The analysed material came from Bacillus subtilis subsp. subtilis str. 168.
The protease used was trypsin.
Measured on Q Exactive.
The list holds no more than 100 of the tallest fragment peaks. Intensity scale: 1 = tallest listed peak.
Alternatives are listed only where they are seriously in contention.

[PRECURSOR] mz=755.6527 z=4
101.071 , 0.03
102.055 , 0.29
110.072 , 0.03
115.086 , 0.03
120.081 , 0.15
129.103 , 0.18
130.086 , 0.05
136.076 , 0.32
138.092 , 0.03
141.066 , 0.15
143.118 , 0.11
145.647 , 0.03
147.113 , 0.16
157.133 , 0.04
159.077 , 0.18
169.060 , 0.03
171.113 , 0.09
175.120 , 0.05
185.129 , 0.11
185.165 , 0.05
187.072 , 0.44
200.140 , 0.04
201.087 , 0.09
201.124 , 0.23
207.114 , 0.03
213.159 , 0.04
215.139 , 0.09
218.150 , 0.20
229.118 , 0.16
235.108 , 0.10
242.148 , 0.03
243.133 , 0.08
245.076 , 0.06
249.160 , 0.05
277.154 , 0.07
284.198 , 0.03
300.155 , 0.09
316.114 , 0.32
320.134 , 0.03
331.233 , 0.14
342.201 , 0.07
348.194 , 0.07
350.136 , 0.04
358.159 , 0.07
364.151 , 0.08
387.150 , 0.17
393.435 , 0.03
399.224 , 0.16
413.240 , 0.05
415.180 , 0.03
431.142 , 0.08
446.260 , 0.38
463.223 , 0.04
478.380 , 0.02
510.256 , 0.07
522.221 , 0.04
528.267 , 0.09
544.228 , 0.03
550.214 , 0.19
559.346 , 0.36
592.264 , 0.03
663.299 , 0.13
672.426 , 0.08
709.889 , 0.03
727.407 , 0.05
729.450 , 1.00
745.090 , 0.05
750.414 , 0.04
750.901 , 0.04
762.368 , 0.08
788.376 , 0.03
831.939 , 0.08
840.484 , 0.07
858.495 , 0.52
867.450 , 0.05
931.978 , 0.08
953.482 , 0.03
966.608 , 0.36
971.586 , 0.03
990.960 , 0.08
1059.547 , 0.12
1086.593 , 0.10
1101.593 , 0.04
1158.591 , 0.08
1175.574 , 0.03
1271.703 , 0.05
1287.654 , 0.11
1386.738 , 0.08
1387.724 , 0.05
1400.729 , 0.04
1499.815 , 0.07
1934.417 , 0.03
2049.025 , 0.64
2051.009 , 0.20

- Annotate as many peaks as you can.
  [(102.055, "immonium E"), (129.103, "y1-H2O"), (130.086, "y1-NH3"), (136.076, "immonium Y"), (143.118, "int(GI-CO)"), (147.113, "y1"), (157.133, "int(IA-CO)"), (159.077, "a2"), (169.060, "b2-H2O"), (171.113, "int(GI)"), (185.129, "int(IA)"), (185.165, "int(LV-CO)"), (187.072, "b2"), (200.140, "y2-H2O"), (201.087, "int(EA)"), (201.124, "y2-NH3"), (207.114, "int(AY-CO)"), (213.159, "int(LV)"), (215.139, "int(IE-CO)"), (218.150, "y2"), (229.118, "int(ID)"), (235.108, "int(AY)"), (243.133, "int(IE)"), (245.076, "int(DE)"), (249.160, "int(YL-CO)"), (277.154, "int(YL)"), (284.198, "int(GII)"), (300.155, "int(IDA)"), (316.114, "b3"), (331.233, "y3"), (342.201, "int(LDI)"), (348.194, "int(AYL)"), (350.136, "int(DAY)"), (358.159, "int(DIE)"), (364.151, "int(EAY)"), (387.150, "b4"), (399.224, "int(LVGE)"), (413.240, "int(IEGI)"), (415.180, "int(DIEG)"), (446.260, "y4"), (522.221, "a5"), (550.214, "b5"), (559.346, "y5"), (663.299, "b6"), (672.426, "y6"), (729.450, "y7"), (762.368, "b7"), (840.484, "y8-H2O"), (858.495, "y8"), (971.586, "y9"), (1086.593, "y10"), (1287.654, "b24²⁺"), (2049.025, "b19")]

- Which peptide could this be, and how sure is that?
  ADEAYLVGEGKKPIDAYLDIEGIIDIAK (99%)

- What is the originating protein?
  Pyruvate carboxylase (pyc, Q9KWU4), residues 49 to 76.